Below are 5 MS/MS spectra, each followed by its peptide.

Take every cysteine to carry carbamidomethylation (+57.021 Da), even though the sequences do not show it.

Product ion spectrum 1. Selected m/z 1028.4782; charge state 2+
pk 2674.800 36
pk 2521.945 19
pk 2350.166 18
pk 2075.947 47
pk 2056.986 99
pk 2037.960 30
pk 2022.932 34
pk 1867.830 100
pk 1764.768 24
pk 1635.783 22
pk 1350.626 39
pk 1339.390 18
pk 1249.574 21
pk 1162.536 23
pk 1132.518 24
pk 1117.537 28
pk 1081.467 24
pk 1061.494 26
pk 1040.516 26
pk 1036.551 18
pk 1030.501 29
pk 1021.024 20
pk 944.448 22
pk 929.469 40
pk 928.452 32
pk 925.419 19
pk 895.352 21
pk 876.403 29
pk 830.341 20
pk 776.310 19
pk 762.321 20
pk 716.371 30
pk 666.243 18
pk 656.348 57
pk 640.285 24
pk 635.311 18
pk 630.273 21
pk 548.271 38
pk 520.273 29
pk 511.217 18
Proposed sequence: LYDGVSATSTWLDDVEER [0.90]
Ion assignments: 762.321 (y(6)); 1061.494 (y(8)); 1162.536 (y(9)); 1249.574 (y(10)); 1350.626 (y(11)); 548.271 (b(5)); 635.311 (b(6)); 630.273 (y(5)-NH3); 876.403 (b(9)-H2O)

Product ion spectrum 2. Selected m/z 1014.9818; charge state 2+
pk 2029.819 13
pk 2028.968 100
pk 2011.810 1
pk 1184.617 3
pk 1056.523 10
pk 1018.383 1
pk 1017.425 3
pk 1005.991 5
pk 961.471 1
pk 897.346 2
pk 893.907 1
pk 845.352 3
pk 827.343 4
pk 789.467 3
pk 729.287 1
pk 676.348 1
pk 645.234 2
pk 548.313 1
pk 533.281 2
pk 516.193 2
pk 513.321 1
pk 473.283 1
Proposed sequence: EDAAEETVKPGPEEGTLEK [0.90]
Ion assignments: 676.348 (y(6)); 1056.523 (y(10)); 1184.617 (y(11)); 516.193 (b(5)); 645.234 (b(6)); 845.352 (b(8)); 827.343 (b(8)-H2O); 2028.968 (prec)

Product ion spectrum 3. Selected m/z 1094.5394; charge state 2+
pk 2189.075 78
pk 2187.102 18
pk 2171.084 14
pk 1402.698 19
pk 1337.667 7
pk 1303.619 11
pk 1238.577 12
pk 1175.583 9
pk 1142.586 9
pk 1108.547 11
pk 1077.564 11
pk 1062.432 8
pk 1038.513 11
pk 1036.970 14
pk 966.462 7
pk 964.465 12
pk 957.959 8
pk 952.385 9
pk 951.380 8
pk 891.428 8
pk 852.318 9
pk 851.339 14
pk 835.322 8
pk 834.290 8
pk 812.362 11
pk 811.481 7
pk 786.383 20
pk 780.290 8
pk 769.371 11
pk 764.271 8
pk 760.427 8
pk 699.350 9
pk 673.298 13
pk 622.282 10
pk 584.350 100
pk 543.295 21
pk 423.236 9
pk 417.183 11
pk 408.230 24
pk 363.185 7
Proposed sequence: IFFYQSPYDSEQVPQALR [0.90]
Ion assignments: 584.350 (y(5)); 811.481 (y(7)); 1142.586 (y(10)); 1402.698 (y(12)); 964.465 (y(16)++); 408.230 (b(3)); 699.350 (b(5)); 786.383 (b(6))

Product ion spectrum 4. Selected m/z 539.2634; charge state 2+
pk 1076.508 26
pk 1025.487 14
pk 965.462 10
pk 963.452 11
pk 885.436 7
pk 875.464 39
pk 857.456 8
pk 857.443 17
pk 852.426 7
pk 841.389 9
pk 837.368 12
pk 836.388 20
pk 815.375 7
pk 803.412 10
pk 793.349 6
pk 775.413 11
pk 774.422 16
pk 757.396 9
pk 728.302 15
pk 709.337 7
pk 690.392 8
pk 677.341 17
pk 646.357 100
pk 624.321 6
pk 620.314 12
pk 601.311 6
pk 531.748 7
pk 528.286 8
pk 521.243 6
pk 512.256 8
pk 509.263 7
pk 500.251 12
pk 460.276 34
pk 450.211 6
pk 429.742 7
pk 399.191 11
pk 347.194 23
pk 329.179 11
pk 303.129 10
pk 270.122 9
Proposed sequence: DSTQWLEAK [0.99]
Ion assignments: 347.194 (y(3)); 460.276 (y(4)); 646.357 (y(5)); 774.422 (y(6)); 875.464 (y(7)); 329.179 (y(3)-H2O); 757.396 (y(6)-NH3); 857.456 (y(7)-H2O); 500.251 (internal-WLEA)

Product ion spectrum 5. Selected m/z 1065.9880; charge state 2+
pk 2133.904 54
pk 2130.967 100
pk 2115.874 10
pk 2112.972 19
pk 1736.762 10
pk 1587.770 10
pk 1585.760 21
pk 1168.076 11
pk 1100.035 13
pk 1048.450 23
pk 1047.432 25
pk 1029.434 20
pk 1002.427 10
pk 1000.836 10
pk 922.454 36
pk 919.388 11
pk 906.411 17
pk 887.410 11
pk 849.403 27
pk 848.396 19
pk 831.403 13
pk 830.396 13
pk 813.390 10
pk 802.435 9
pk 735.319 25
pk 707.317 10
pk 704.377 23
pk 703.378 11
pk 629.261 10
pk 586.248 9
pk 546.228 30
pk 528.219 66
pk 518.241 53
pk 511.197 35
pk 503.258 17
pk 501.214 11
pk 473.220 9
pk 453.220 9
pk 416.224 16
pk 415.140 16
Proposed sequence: CGNTIPDDDNQVVSLSPGSR [0.90]
Ion assignments: 416.224 (y(4)); 503.258 (y(5)); 703.378 (y(7)); 802.435 (y(8)); 1585.760 (y(15)); 546.228 (b(5)); 415.140 (b(4)-H2O); 528.219 (b(5)-H2O); 518.241 (a(5)); 2130.967 (prec)

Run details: Source organism: Homo sapiens. Protease: trypsin. Instrument = timsTOF Pro. Multiply charged fragments may be listed at their singly charged m/z, since the data were charge-deconvoluted.